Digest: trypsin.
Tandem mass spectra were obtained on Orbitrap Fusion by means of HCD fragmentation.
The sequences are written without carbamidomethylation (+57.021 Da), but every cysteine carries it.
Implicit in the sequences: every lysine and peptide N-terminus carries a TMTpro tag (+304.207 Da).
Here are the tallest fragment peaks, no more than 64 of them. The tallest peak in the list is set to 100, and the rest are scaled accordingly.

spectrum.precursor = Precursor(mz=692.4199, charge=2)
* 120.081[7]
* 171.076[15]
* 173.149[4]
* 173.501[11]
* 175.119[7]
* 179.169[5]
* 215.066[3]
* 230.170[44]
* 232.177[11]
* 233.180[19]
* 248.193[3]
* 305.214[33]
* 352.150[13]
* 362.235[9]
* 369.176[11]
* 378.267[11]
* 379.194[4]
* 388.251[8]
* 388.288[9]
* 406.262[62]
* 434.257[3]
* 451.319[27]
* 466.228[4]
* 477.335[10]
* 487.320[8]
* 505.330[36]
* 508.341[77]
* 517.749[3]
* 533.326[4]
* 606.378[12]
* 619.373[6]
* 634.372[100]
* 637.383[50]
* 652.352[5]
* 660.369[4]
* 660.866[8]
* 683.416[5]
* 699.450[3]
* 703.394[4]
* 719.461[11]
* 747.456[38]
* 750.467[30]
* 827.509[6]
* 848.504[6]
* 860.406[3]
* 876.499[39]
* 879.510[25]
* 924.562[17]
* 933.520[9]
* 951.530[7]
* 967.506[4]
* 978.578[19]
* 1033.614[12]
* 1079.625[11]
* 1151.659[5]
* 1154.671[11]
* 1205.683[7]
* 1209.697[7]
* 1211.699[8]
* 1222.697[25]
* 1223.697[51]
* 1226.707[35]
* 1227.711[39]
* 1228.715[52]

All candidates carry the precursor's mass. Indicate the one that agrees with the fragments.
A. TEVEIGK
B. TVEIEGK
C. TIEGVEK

B fits best. Totals of matched b and y ions: 8 for A, 12 for B and 4 for C.

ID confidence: 0.99
Peaks accounted for: b3 at 634.372, y2 at 508.341, b1 at 406.262, y3 at 637.383, b5 at 876.499, b4 at 747.456, b2 at 505.330, tag ion at 305.214, y4 at 750.467, y1 at 451.319, y5 at 879.510, y6 at 978.578, a3 at 606.378, a1 at 378.267, a4 at 719.461, a2 at 477.335, b6 at 933.520, b2-H2O at 487.320, a5 at 848.504, y3-H2O at 619.373, precursor-H2O++ at 683.416